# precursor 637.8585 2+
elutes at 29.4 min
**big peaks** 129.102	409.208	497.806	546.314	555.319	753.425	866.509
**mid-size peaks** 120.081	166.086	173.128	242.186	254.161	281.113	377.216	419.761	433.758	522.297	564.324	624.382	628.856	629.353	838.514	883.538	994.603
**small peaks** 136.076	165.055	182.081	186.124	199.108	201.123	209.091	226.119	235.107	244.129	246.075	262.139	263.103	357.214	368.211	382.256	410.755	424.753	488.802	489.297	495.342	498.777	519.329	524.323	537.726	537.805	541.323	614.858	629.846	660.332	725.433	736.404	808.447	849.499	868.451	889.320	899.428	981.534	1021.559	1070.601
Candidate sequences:
1. PRKIEEIKDF, 0.99
Elemental formula: C58H95N15O17 | Monoisotopic mass: 1273.7030 Da | Error: -0.5 ppm | Source protein: Large ribosomal subunit protein eL38 (RPL38, P63173) | Species: Homo sapiens | Observed mass: 1273.702 Da | Order taken from the database: P1-R2
Annotation: y1 = 166.09 | y2 = 281.11 | y3 = 409.21 | y4 = 522.30 | y8 = 1021.56 | b2 = 254.16 | b3 = 382.26 | b4 = 495.34 | b5 = 624.38 | b6 = 753.43 | b6^2 = 377.22 | b7 = 866.51 | b7^2 = 433.76 | b8 = 994.60 | b8^2 = 497.81 | b9^2 = 555.32 | y2-H2O = 263.10 | b6-NH3 = 736.40 | b6-H2O^2 = 368.21 | b7-H2O^2 = 424.75 | b8-H2O^2 = 488.80 | b8-NH3^2 = 489.30 | b9-H2O^2 = 546.31 | a6 = 725.43 | a7 = 838.51 | precursor-H2O^2 = 628.86 | int(KI) = 242.19 | int(KD) = 244.13 | int(IKD) = 357.21 | immonium F = 120.08 | precursor-H2O^2 isotope = 629.35

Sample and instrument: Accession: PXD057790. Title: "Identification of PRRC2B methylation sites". Sample from Homo sapiens. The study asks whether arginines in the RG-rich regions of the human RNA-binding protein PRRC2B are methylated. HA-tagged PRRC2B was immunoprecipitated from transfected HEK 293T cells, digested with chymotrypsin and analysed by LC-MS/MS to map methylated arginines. Sample conditions: strain: HEK 293T; extract: chymotrypsin digest. Proteins were subjected to digestion with chymotrypsin. Instrument used: Q Exactive. Fragmentation used: HCD.